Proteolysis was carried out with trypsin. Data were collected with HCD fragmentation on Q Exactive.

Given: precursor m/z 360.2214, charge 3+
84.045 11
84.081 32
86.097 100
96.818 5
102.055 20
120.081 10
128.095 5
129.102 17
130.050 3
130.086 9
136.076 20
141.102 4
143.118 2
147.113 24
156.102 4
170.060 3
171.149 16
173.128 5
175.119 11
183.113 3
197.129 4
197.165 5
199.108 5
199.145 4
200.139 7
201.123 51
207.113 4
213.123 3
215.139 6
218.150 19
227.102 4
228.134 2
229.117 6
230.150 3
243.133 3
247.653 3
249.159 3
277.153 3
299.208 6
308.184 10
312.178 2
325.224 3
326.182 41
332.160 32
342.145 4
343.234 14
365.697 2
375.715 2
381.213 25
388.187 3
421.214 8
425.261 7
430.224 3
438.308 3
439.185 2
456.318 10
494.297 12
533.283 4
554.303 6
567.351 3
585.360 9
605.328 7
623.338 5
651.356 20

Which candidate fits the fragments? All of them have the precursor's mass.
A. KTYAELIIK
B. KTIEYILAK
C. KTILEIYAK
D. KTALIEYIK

The answer is KTILEIYAK, option C. Matched b and y ions: 3 for A, 5 for B, 11 for C and 3 for D.

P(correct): 99%
Annotation: 86.097 immonium L/I; 201.123 y2-NH3; 84.081 immonium K-NH3; 381.213 y3; 147.113 y1; 136.076 immonium Y; 102.055 immonium E; 218.150 y2; 129.102 y1-H2O; 343.234 b3; 494.297 y4; 84.045 immonium E-H2O; 456.318 b4; 130.086 y1-NH3; 585.360 b5; 200.139 y2-H2O; 425.261 y7++; 605.328 y5-H2O; 215.139 internal TI; 623.338 y5; 197.129 internal TI-H2O; 325.224 b3-H2O; 243.133 internal LE; 277.153 internal IY; 213.123 b2-NH3; 249.159 internal IY-CO; 438.308 b4-H2O; 230.150 b2; 247.653 y4++; 567.351 b5-H2O